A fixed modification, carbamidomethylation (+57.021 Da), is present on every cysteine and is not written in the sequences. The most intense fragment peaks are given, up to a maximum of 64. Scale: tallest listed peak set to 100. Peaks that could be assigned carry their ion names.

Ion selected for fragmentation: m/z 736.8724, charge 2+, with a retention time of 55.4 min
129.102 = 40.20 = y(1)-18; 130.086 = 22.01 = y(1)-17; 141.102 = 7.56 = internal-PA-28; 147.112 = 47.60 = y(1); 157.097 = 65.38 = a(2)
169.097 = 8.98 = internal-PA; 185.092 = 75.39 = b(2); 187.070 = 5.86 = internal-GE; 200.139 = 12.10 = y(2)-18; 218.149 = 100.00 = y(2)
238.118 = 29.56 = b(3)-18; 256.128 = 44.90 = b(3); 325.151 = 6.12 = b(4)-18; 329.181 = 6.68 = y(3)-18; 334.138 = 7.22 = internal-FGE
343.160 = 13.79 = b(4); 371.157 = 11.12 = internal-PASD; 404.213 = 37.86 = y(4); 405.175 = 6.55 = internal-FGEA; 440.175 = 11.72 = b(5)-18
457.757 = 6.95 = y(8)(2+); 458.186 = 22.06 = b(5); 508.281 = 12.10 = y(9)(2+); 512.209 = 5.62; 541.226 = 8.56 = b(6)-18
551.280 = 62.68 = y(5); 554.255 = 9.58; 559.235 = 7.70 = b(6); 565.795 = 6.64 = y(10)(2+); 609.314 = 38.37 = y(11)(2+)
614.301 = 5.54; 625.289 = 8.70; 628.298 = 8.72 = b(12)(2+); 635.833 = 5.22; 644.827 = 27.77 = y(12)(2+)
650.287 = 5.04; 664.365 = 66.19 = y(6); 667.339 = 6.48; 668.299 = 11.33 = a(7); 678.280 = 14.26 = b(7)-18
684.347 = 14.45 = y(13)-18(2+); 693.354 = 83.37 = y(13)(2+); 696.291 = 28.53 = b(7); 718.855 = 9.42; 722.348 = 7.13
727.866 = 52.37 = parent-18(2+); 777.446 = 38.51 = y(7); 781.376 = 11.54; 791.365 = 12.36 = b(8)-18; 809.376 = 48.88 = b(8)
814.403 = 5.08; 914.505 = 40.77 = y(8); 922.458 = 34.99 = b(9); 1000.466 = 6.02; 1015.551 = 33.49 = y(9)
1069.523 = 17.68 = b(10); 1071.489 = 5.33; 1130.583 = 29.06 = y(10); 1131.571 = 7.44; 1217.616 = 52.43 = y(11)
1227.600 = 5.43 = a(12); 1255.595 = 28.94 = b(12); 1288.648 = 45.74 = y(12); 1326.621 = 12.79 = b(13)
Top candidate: SPASDTHIIFGEAK (0.99)
Mods: none; Elemental formula: C65H101N17O22; Calculated monoisotopic mass: 1471.7307 Da; Source protein: NAC-A/B domain-containing protein (AXG93_1406s1270, A0A176W222); Position in protein: 104-117; Species: Marchantia polymorpha; Observed mass: 1471.730 Da; Residues the ladder does not order: G11-E12

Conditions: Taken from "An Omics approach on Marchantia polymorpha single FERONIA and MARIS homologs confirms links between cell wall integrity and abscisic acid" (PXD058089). Taxon: Marchantia polymorpha. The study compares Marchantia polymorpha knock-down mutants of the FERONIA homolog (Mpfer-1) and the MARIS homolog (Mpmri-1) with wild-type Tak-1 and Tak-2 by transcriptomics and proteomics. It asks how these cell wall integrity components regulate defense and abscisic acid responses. Sample details: run type: fraction series; material: thallus with rhizoids; pooled conditions: Tak-1, Tak-2, Mpfer-1, Mpmri-1; extract: strong cation exchange fractionation; fraction: SCX fraction 7. Peptides were generated by digestion with trypsin. Mass spectrometer: Q Exactive Plus. Fragmentation method: HCD.